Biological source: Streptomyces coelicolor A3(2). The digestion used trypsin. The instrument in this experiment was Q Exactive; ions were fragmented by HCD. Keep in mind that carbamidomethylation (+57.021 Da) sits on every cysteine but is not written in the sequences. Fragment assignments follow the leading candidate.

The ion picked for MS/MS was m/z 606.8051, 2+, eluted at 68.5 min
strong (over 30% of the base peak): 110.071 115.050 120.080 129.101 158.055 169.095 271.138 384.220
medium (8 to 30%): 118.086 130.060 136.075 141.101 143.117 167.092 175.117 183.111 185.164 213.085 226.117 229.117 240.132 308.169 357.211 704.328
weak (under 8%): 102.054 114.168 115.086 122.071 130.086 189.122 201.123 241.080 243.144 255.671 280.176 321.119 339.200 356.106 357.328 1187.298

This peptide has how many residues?
11 residues in total.

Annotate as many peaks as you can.
m/z 118.086: y1 +V
m/z 189.122: y2 +A
m/z 357.211: y4 +PA
m/z 158.055: b1 +[Carbamyl]-N
m/z 271.138: b2 +L
m/z 384.220: b3 +L
m/z 339.200: y4-H2O
m/z 130.060: a1
m/z 243.144: a2
m/z 240.132: internal PAA
m/z 102.054: Imm-E

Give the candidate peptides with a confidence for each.
[Carbamyl]-NLLVEEDPAAV
Confidence in the match: highly likely
Lower-ranked matches: none